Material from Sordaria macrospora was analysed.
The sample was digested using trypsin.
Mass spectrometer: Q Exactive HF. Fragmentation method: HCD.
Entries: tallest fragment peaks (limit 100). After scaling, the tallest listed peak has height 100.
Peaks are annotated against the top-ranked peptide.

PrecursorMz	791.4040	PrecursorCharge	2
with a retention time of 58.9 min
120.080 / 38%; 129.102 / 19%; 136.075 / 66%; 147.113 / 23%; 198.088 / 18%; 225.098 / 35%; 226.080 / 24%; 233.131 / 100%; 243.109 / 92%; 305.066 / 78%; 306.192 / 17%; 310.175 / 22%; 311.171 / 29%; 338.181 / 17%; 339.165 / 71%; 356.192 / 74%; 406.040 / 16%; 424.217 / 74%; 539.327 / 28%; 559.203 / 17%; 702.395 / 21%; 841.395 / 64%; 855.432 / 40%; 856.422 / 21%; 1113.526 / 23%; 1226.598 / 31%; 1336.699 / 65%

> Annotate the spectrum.
y1 +K = 147.113, y2 +Y = 310.175, y3 +N = 424.217, y7 = 855.432, y9 +EE = 1113.526, y10 +L = 1226.598, b2 +QN = 243.109, b3 +L = 356.192, y1-H2O = 129.102, b2-H2O = 225.098, b2-NH3 = 226.080, b3-H2O = 338.181, b3-NH3 = 339.165, imm F = 120.080, imm Y = 136.075

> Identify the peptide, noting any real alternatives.
QNLLEEGNFINYK
Match probability: 99%

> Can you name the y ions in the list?
y1, y2, y3, y7, y9 and y10.

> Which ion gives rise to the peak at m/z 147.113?
What appears at m/z 147.113 is y1, namely the last residue (K), charge 1+.

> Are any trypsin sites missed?
None.